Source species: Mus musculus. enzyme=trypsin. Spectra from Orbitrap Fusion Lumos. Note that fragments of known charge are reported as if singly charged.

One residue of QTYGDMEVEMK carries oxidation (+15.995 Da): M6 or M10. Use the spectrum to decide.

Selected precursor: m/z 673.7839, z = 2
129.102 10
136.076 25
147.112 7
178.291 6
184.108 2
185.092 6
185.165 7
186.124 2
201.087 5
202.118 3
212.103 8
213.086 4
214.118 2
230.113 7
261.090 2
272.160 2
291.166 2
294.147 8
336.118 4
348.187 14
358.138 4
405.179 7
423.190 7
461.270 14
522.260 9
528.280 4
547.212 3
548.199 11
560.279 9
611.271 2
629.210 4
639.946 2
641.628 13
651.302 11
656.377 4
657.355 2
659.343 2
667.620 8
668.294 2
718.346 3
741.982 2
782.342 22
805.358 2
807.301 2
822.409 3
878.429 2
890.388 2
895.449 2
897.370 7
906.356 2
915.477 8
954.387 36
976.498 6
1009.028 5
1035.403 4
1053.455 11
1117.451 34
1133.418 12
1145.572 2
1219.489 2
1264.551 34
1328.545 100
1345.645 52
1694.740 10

Take y2 at 294.147, y4 at 522.260 and y5 at 651.302: this evidence fits M10 and not M6. The site turns out to be M10: QTYGDMEVEM(ox)K.

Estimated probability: 99%
Fragment assignments: 954.387 is y8; 1117.451 is y9; 136.076 is imm(Y); 782.342 is y6; 651.302 is y5; 548.199 is b5-NH3; 1053.455 is y9-CH4SO; 129.102 is y1-H2O; 522.260 is y4; 212.103 is b2-H2O; 294.147 is y2; 897.370 is y7; 230.113 is b2; 423.190 is y3; 147.112 is y1; 405.179 is y3-H2O; 336.118 is internal YGD; 1035.403 is b9-H2O; 213.086 is b2-NH3; 718.346 is y6-CH4SO; 202.118 is a2; 547.212 is b5-H2O; 906.356 is b8-H2O; 807.301 is b7-H2O; 890.388 is y8-CH4SO